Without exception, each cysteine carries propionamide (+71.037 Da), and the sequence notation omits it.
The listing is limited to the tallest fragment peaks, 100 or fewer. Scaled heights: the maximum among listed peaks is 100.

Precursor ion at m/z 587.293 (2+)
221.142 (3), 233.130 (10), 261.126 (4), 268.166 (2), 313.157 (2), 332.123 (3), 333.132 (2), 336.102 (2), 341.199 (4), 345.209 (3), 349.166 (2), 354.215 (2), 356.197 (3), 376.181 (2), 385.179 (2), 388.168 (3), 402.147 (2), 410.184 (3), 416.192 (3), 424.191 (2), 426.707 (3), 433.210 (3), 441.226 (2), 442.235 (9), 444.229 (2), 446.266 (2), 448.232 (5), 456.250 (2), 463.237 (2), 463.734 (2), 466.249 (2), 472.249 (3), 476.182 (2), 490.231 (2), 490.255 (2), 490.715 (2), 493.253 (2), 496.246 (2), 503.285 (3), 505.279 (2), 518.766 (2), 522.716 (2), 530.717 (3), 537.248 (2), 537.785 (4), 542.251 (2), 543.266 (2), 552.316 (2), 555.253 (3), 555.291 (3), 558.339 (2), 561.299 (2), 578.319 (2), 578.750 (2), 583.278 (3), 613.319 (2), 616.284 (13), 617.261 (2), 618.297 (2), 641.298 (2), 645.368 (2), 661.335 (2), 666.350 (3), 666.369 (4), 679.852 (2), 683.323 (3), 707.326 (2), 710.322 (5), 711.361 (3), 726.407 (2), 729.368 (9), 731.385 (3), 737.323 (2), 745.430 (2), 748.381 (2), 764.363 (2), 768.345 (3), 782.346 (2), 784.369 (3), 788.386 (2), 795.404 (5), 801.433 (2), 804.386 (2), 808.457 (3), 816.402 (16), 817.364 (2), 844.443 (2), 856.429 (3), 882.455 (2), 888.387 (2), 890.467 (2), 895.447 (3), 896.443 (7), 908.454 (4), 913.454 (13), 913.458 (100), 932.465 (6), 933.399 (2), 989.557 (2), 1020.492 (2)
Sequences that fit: {"M[Oxidation]IPSLCTHGK": "99%"}
Mods: oxidation on M1
Monoisotopic mass: 1172.5682 Da
Share of listed intensity explained: 21%
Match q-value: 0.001
From protein: Fibrillin-1 (FBN1, P35555)
Stretches of unproven order: M1-I2, T7-K10
Peak labels:
y7: 816.402
y8: 913.454
y5: 616.284
a2: 233.130
y4: 442.235
y6: 729.368
int. PSLCTH: 710.322
b2: 261.126
precursor-CH4SO++: 555.291
y6-H2O: 711.361
y8-H2O: 895.447

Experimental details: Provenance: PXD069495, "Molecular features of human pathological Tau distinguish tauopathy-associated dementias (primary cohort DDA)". Origin (species): Homo sapiens. The sample: material: cerebral cortex; clinical group: chronic traumatic encephalopathy; extract: sarkosyl-insoluble fraction. Cleaved with trypsin. Instrument: timsTOF Pro.